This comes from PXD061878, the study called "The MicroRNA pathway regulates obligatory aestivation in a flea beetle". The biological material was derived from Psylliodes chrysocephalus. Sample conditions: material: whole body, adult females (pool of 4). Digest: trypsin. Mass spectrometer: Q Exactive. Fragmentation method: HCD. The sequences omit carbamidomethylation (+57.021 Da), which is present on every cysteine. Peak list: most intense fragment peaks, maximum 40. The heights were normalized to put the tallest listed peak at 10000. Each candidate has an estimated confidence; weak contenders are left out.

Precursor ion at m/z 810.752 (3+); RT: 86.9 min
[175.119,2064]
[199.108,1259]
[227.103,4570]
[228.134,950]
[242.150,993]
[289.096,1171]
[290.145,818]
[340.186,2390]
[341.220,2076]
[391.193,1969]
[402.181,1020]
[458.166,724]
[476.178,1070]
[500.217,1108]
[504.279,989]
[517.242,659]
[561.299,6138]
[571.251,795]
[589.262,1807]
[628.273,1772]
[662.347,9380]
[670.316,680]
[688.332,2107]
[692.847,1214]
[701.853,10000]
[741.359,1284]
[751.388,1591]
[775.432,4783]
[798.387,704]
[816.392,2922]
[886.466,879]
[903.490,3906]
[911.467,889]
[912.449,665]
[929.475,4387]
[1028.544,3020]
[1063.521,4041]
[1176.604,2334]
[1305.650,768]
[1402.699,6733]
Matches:
- AGMSEIVQLVPELCQLTGLTDR (confidence 0.99)
Modified residues: only the fixed ones | Calculated mass: 2429.2294 Da | Share of listed intensity explained: 99% | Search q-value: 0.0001 | Source protein: Piwi (PSYICH_LOCUS14431, A0A9P0D8T4) | Protein positions: 412-433 | Protein's organism: Psylliodes chrysocephalus | Observed mass: 2429.234 Da | Order not fixed by the main ion series: A1-E5
Peak labels:
[175.119,2064] = y1
[199.108,1259] = internal PE-CO
[227.103,4570] = internal PE
[228.134,950] = internal VQ
[242.150,993] = internal QL
[289.096,1171] = internal CQ
[290.145,818] = y2
[340.186,2390] = internal PEL
[341.220,2076] = internal IVQ
[391.193,1969] = y3
[402.181,1020] = internal LCQ
[458.166,724] = b5-H2O
[476.178,1070] = b5
[500.217,1108] = internal PELC
[504.279,989] = y4
[517.242,659] = unknown
[561.299,6138] = y5
[571.251,795] = b6-H2O
[589.262,1807] = b6
[628.273,1772] = internal PELCQ
[662.347,9380] = y6
[670.316,680] = b7-H2O
[688.332,2107] = b7
[692.847,1214] = y12-H2O^2+
[701.853,10000] = y12^2+
[741.359,1284] = internal PELCQL
[751.388,1591] = y13^2+
[775.432,4783] = y7
[798.387,704] = b8-H2O
[816.392,2922] = b8
[886.466,879] = y8-NH3
[903.490,3906] = y8
[911.467,889] = b9-H2O
[912.449,665] = b9-NH3
[929.475,4387] = b9
[1028.544,3020] = b10
[1063.521,4041] = y9
[1176.604,2334] = y10
[1305.650,768] = y11
[1402.699,6733] = y12